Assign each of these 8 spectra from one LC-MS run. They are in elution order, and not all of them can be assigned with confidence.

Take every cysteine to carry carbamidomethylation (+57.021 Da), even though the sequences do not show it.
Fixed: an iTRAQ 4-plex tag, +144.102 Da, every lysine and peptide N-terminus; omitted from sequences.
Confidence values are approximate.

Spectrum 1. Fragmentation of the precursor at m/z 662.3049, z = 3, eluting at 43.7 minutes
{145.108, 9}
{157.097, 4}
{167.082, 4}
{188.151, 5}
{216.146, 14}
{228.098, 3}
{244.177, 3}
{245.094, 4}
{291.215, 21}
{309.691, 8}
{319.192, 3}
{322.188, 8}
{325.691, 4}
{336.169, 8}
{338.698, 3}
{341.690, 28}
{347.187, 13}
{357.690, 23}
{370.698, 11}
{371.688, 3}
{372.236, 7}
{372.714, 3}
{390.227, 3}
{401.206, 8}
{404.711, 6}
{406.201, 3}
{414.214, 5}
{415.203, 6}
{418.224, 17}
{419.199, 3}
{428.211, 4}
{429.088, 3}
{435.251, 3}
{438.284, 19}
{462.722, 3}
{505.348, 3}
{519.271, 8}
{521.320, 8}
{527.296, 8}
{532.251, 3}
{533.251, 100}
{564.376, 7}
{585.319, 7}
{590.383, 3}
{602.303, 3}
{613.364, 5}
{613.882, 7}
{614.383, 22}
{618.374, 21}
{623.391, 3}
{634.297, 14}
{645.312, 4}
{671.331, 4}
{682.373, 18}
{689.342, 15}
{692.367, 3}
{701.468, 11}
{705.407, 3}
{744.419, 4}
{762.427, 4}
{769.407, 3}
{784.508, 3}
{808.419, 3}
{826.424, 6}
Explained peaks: 291.215 y(1); 438.284 y(2); 585.319 y(3); 682.373 y(4); 341.690 y(4)++; 769.407 y(5); 826.424 y(6); 244.177 b(1); 372.236 b(2); 519.271 b(3); 521.320 y(3)-CH4SO; 618.374 y(4)-CH4SO; 309.691 y(4)-CH4SO++; 705.407 y(5)-CH4SO; 762.427 y(6)-CH4SO; 808.419 y(6)-H2O; 404.711 y(6)-H2O++; 689.342 b(5)-H3PO4; 145.108 whole tag
Assignment: VQM[+15.9949]TS[+79.9663]PSSTGSPM[+15.9949]FK
Match confidence: toss-up, 60%
Runners-up: VQM[+15.9949]T[+79.9663]SPSSTGSPM[+15.9949]FK, long shot, 15%; VQM[+15.9949]TSPS[+79.9663]STGSPM[+15.9949]FK, long shot, 5%; VQM[+15.9949]TSPSS[+79.9663]TGSPM[+15.9949]FK, long shot, 5%
Localization is not certain.
Organism: Homo sapiens

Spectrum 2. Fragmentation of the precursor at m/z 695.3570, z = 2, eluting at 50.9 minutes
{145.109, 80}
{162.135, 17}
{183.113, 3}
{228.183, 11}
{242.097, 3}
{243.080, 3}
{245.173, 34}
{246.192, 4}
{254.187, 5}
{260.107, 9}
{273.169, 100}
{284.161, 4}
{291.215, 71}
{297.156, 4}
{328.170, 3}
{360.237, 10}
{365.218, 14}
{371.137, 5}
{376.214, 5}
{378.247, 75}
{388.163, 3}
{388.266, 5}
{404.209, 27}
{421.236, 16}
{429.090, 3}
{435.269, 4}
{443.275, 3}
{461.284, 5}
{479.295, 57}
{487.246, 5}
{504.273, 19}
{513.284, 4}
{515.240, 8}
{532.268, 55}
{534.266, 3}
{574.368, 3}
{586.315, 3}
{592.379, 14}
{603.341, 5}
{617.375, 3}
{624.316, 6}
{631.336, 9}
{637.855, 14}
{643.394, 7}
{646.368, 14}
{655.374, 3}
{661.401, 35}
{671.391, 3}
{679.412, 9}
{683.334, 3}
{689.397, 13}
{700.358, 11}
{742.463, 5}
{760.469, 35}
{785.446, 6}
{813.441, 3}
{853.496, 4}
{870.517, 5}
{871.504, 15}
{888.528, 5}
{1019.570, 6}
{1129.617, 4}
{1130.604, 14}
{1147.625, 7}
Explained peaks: 291.215 y(1); 378.247 y(2); 479.295 y(3); 592.379 y(4); 273.169 b(1); 404.209 b(2); 532.268 b(3); 631.336 b(4); 360.237 y(2)-H2O; 461.284 y(3)-H2O; 574.368 y(4)-H2O; 661.401 y(5)-H3PO4; 760.469 y(6)-H3PO4; 888.528 y(7)-H3PO4; 1019.570 y(8)-H3PO4; 515.240 b(3)-NH3; 700.358 b(5)-H3PO4; 813.441 b(6)-H3PO4; 245.173 a(1); 376.214 a(2); 504.273 a(3); 603.341 a(4); 646.368 parent-H3PO4++; 260.107 int MQ; 145.109 whole tag
Assignment: QMQVS[+79.9663]LTSK
Match confidence: near certain, 99%
Runners-up: none
Modifications: phosphorylation on S5
Organism: Homo sapiens

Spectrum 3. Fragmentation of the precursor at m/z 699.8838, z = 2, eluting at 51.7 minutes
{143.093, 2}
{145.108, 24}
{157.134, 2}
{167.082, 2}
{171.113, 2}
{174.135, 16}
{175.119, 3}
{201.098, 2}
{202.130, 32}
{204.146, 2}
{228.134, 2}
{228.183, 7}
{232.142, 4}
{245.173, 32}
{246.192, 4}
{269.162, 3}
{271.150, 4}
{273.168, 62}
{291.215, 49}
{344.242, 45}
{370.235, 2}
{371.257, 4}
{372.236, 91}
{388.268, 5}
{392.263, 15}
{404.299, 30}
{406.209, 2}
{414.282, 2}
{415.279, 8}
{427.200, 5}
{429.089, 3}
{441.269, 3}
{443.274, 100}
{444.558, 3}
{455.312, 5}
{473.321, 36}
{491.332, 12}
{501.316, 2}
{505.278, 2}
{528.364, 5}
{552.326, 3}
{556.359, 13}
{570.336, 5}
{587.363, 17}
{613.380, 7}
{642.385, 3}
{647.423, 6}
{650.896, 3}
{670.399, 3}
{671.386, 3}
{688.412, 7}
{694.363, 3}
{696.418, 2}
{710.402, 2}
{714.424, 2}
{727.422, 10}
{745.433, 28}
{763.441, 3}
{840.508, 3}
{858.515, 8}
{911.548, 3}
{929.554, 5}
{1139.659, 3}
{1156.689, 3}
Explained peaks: 291.215 y(1); 404.299 y(2); 202.130 b(1); 273.168 b(2); 372.236 b(3); 443.274 b(4); 556.359 b(5); 613.380 b(6); 714.424 b(7); 473.321 y(3)-H3PO4; 587.363 y(4)-H3PO4; 688.412 y(5)-H3PO4; 745.433 y(6)-H3PO4; 858.515 y(7)-H3PO4; 929.554 y(8)-H3PO4; 696.418 b(7)-H2O; 174.135 a(1); 245.173 a(2); 344.242 a(3); 415.279 a(4); 528.364 a(5); 650.896 parent-H3PO4++; 171.113 int AV; 145.108 whole tag
Assignment: GAVALGTNS[+79.9663]LK
Match confidence: very likely, 95%
Runners-up: GAVALGT[+79.9663]NSLK, long shot, 5%
Localization is not certain.
Modifications: phosphorylation on S9
Organism: Homo sapiens

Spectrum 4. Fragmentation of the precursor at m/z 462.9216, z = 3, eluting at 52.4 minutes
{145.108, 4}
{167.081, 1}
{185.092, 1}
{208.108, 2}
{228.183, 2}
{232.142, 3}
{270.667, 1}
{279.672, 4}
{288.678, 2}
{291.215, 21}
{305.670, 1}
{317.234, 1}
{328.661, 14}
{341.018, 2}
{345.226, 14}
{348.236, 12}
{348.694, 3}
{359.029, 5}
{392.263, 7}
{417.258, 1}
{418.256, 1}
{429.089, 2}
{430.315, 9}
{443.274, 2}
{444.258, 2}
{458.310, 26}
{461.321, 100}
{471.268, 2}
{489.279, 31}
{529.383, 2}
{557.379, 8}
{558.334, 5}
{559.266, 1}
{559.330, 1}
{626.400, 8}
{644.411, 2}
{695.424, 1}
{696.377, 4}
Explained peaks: 291.215 y(1); 392.263 y(2); 559.266 y(3); 328.661 y(4)++; 232.142 b(1); 345.226 b(2); 458.310 b(3); 557.379 b(4); 644.411 b(5); 558.334 y(4)-H3PO4; 279.672 y(4)-H3PO4++; 626.400 b(5)-H2O; 317.234 a(2); 430.315 a(3); 529.383 a(4); 145.108 whole tag
Assignment: SLLVSSPS[+79.9663]TK
Match confidence: likely, 80%
Runners-up: SLLVSS[+79.9663]PSTK, long shot, 15%
Localization is not certain.
Organism: Homo sapiens

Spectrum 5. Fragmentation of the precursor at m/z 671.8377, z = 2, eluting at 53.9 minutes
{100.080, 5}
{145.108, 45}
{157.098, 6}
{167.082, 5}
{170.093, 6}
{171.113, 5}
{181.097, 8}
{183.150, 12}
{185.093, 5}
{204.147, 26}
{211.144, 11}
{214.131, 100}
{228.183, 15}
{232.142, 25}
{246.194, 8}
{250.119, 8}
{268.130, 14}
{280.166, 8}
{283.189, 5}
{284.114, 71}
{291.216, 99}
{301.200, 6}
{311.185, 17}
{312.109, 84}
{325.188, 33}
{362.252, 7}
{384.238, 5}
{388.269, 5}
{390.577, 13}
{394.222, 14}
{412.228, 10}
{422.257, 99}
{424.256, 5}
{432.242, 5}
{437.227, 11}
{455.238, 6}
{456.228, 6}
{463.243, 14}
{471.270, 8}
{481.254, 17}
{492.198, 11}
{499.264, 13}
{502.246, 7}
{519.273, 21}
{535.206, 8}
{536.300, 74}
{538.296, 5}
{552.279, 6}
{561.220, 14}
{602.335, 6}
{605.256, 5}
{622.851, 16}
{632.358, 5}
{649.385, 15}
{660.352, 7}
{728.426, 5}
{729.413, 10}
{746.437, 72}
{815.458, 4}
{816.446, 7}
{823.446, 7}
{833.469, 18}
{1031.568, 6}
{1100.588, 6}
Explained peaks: 291.216 y(1); 422.257 y(2); 536.300 y(3); 649.385 y(4); 746.437 y(5); 833.469 y(6); 1031.568 y(8); 312.109 b(1); 519.273 y(3)-NH3; 632.358 y(4)-NH3; 729.413 y(5)-NH3; 815.458 y(6)-H2O; 816.446 y(6)-NH3; 311.185 b(2)-H3PO4; 412.228 b(3)-H3PO4; 492.198 b(3)-H2O; 499.264 b(4)-H3PO4; 823.446 b(7)-H3PO4; 284.114 a(1); 622.851 parent-H3PO4++; 157.098 int SP-CO; 167.082 int SP-H2O; 183.150 int PL-CO; 185.093 int SP; 211.144 int PL; 325.188 int PLN; 456.228 int PLNM; 145.108 whole tag
Assignment: S[+79.9663]PTSPLNMK
Match confidence: near certain, 99%
Runners-up: none
Modifications: phosphorylation on S1
Organism: Homo sapiens

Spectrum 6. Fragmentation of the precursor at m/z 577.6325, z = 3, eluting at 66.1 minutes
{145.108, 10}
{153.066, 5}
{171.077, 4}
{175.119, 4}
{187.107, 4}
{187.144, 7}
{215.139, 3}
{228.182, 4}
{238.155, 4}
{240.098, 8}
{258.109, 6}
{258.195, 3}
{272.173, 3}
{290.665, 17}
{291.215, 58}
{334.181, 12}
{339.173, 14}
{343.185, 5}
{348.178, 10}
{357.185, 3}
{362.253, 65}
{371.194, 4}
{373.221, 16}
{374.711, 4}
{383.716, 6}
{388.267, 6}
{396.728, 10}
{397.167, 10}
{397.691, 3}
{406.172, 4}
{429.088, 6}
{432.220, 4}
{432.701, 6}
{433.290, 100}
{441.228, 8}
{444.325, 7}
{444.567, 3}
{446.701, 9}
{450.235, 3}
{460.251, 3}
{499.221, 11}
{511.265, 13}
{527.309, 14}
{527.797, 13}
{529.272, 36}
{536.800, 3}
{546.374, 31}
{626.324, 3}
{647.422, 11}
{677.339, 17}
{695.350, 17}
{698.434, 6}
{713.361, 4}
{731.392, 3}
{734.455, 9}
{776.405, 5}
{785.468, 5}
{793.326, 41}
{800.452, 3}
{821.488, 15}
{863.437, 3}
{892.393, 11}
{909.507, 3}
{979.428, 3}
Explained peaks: 291.215 y(1); 362.253 y(2); 433.290 y(3); 546.374 y(4); 647.422 y(5); 734.455 y(6); 821.488 y(7); 258.195 b(1); 373.221 b(2); 460.251 b(3); 529.272 b(4)-H3PO4; 626.324 b(5)-H3PO4; 713.361 b(6)-H3PO4; 793.326 b(6)-H2O; 892.393 b(7)-H2O; 979.428 b(8)-H2O; 187.107 int SV; 187.144 int TL-CO; 215.139 int TL; 371.194 int PSVS; 145.108 whole tag
Assignment: LDSS[+79.9663]PSVSSTLAAK
Match confidence: near certain, 98%
Runners-up: none
Modifications: phosphorylation on S4
Organism: Homo sapiens

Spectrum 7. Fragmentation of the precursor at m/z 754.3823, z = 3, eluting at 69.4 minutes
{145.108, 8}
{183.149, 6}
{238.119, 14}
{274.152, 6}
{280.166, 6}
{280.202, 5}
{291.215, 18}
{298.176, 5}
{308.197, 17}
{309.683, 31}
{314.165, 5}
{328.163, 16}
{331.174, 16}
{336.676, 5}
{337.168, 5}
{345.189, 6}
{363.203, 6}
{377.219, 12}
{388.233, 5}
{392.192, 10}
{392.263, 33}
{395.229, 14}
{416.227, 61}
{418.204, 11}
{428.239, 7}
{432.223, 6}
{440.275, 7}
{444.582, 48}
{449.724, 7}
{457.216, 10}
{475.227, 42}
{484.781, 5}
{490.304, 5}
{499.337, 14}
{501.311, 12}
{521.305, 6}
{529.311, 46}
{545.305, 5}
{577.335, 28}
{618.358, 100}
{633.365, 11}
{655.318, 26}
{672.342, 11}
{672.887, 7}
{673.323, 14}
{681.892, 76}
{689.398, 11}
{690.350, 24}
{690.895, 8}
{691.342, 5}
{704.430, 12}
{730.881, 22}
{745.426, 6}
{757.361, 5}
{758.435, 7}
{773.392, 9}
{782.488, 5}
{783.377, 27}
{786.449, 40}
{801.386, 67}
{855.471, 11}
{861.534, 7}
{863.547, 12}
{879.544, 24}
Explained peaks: 291.215 y(1); 392.263 y(2); 521.305 y(3); 618.358 y(4); 309.683 y(4)++; 689.398 y(5); 786.449 y(6); 730.881 y(12)++; 331.174 b(2); 418.204 b(3); 475.227 b(4); 673.323 b(6); 801.386 b(7); 855.471 y(7)-H3PO4; 428.239 y(7)-H3PO4++; 484.781 y(8)-H3PO4++; 633.365 y(11)-H3PO4++; 681.892 y(12)-H3PO4++; 457.216 b(4)-H2O; 655.318 b(6)-H2O; 783.377 b(7)-H2O; 773.392 a(7); 280.166 int PLS-H2O; 298.176 int PLS; 308.197 int PPL; 395.229 int PPLS; 145.108 whole tag
Assignment: ADSGPTQPPLSLS[+79.9663]PAPETK
Match confidence: very likely, 95%
Runners-up: none
Modifications: phosphorylation on S13
Organism: Homo sapiens

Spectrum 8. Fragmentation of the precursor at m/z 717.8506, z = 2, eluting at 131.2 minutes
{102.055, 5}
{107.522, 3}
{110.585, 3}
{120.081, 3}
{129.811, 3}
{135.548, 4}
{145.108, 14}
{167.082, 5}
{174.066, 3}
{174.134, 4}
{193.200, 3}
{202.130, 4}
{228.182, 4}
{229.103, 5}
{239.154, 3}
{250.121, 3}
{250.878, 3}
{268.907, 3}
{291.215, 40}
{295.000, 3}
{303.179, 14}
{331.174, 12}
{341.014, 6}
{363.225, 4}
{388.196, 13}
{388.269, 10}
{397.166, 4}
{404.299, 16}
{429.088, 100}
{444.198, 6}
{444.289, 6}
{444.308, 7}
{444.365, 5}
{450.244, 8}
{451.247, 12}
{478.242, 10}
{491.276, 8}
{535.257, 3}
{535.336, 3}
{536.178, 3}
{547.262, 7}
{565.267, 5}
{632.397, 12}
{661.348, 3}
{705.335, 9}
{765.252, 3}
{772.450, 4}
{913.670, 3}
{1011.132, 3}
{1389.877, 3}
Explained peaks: 291.215 y(1); 404.299 y(2); 535.336 y(3); 632.397 y(4); 202.130 b(1); 331.174 b(2); 478.242 b(3); 565.267 b(4); 772.450 y(6)-H3PO4; 547.262 b(4)-H2O; 705.335 b(6)-H3PO4; 174.134 a(1); 303.179 a(2); 450.244 a(3); 102.055 immonium E; 120.081 immonium F; 145.108 whole tag
Assignment: GEFSAS[+79.9663]PMLK
Match confidence: near certain, 98%
Runners-up: none
Modifications: phosphorylation on S6
Organism: Homo sapiens

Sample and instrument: Sample organism: Homo sapiens. Sample details: strain: HCT116; material: cells; extract: IMAC phosphopeptide enrichment; itraq mix: metastatic clone (116, 117) and non-metastatic parent clone (114, 115). Cleavage enzyme: trypsin. Which instrument? LTQ Orbitrap Velos.